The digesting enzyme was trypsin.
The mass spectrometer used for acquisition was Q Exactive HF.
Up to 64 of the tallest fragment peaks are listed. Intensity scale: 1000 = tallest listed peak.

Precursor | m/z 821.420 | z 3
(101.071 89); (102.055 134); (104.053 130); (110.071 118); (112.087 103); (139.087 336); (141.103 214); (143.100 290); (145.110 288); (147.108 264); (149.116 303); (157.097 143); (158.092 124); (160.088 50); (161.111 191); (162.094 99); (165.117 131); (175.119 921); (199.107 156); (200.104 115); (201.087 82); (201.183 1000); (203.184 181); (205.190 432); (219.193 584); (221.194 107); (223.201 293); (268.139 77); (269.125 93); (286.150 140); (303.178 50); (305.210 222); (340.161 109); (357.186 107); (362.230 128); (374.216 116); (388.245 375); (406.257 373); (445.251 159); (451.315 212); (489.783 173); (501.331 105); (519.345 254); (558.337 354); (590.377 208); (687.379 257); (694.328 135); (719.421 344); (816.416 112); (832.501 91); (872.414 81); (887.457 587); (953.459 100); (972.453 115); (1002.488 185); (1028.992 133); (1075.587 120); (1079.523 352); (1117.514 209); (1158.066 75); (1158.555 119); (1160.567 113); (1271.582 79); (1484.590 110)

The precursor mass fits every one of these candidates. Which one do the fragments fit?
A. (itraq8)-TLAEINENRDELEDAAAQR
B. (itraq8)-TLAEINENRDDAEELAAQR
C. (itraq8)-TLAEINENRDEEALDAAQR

The answer is (itraq8)-TLAEINENRDDAEELAAQR, option B.

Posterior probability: 0.99
Assignments: 175.119 [y1+], 887.457 [y8+], 406.257 [b1+], 558.337 [y5+], 719.421 [b4+], 687.379 [y6+], 519.345 [b2+], 305.210 [whole tag], 1117.514 [y10+], 590.377 [b3+], 1002.488 [y9+], 445.251 [y4+], 286.150 [y2-NH3+], 694.328 [y12++], 102.055 [imm. E], 1028.992 [y18++], 158.092 [y1-NH3+], 1075.587 [b7+], 374.216 [y3+], 972.453 [y17++], 816.416 [y7+], 357.186 [y3-NH3+], 501.331 [b2-H2O+], 112.087 [imm. R-NH3], 832.501 [b5+], 101.071 [imm. Q], 872.414 [y15++], 303.178 [y2+]